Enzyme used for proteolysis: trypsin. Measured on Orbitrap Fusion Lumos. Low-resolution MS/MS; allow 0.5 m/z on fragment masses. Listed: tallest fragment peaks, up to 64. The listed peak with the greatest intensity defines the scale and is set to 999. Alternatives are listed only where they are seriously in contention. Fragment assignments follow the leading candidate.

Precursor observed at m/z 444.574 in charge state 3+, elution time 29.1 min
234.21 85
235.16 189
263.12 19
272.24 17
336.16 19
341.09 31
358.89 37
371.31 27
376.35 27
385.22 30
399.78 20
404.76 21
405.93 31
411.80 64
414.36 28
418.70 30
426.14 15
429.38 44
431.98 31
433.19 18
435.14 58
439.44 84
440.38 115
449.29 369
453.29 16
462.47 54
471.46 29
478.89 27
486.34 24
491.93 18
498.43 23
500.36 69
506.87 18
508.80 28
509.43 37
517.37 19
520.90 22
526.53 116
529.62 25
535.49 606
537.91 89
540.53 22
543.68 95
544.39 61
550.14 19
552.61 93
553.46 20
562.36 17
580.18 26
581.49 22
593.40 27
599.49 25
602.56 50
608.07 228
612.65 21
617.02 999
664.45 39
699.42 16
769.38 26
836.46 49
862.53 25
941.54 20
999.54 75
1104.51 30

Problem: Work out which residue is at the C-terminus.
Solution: Lysine (K)

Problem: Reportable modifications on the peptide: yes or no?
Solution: The answer is no.

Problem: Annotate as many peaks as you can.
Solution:
mz,ion
234.21,y2
371.31,y3
769.38,y6
385.22,y6 2+
449.29,y7 2+
535.49,y9 2+
617.02,y10 2+
435.14,b4
593.40,b10 2+
440.38,y7-H2O 2+
526.53,y9-H2O 2+
608.07,y10-H2O 2+
235.16,a2

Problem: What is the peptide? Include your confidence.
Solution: VYGDKRELHSK
Probability: 99%